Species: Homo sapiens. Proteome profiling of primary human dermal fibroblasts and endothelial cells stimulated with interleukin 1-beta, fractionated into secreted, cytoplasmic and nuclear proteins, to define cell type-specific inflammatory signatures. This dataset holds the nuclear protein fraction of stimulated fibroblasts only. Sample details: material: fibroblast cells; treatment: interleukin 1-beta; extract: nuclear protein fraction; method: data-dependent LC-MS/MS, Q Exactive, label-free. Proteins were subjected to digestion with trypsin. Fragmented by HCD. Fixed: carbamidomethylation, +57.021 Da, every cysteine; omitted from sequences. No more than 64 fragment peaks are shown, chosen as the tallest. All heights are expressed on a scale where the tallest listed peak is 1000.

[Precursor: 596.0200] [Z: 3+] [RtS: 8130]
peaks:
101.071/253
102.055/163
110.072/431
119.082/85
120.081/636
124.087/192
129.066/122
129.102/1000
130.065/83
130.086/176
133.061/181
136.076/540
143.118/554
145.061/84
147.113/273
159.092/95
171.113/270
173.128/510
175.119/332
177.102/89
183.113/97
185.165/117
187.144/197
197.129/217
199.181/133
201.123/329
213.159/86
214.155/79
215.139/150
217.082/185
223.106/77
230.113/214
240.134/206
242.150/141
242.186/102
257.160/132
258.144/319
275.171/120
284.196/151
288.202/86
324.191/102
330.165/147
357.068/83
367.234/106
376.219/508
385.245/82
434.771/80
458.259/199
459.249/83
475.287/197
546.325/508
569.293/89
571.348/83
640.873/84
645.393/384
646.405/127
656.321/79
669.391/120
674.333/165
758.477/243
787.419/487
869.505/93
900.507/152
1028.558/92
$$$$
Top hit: SLEKSELIQLVAVTQK
Assignment confidence: 90%
Competing matches: none close
Chemical formula: C79H140N20O26; Calculated mass: 1785.0248 Da; Explained intensity: 51%; Bond coverage: 13 of 15; Taxon: Homo sapiens; Residues whose order the peaks leave open: S1-L2, S5-E6
Identified fragments:
Q immonium	101.071
E immonium	102.055
y1-H2O	129.102
y1-NH3	130.086
y1	147.113
a2	173.128
b2-H2O	183.113
b2	201.123
y2-H2O	257.160
y2-NH3	258.144
y2	275.171
internal LVA	284.196
b3	330.165
y3	376.219
y8-H2O^2	434.771
b4	458.259
y4	475.287
y5	546.325
y6	645.393
b6-H2O	656.321
b6	674.333
y7	758.477
b7	787.419
y8-NH3	869.505
b8	900.507
b9	1028.558